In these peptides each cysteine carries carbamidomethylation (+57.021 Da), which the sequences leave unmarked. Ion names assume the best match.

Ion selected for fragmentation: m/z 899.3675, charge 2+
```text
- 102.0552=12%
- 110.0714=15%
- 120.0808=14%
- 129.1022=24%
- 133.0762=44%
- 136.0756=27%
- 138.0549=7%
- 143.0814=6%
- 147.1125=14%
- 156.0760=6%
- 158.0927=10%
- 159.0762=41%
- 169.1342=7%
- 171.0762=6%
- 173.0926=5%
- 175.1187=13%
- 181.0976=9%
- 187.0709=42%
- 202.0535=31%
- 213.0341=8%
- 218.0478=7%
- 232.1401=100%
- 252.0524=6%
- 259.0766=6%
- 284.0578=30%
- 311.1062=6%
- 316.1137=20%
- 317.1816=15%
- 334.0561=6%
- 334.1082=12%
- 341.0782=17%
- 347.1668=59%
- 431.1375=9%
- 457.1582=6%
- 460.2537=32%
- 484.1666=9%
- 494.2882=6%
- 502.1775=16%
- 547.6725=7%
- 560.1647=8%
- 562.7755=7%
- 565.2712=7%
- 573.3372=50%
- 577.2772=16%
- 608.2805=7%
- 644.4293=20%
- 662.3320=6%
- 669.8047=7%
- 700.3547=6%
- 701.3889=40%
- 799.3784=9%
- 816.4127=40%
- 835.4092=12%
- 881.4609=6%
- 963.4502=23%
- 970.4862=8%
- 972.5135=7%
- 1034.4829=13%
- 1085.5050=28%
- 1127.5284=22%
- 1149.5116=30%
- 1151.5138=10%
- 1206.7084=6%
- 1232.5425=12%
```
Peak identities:
- 175.1187: y1 +R
- 232.1401: y2 +G
- 347.1668: y3 +D
- 460.2537: y4 +L
- 573.3372: y5 +L
- 701.3889: y7 +GA
- 816.4127: y8 +D
- 963.4502: y9 +M(ox)
- 1034.4829: y10 +A
- 1149.5116: y11 +D
- 187.0709: b2 +DA
- 316.1137: b3 +E
- 431.1375: b4 +D
- 502.1775: b5 +A
- 158.0927: y1-NH3
- 484.1666: b5-H2O
- 159.0762: a2
- 334.1082: DAM(ox) internal
- 102.0552: Imm-E
Peptide call: DAEDAM(ox)DAM(ox)DGALLDGR
Posterior probability: 75%
Could also be: DAEDAM(ox)DAM(ox)DGAILDGR [20%]
These differ only by I and L, which have the same mass.
Observed mass: 1796.720 Da

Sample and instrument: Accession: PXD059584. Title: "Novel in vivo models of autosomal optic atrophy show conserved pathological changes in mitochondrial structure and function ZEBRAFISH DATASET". The sample comes from Danio rerio. The sample: material: larval heads. Protease used: trypsin. Acquired on Q Exactive. Charge deconvolution was applied to those fragments whose charge was readable.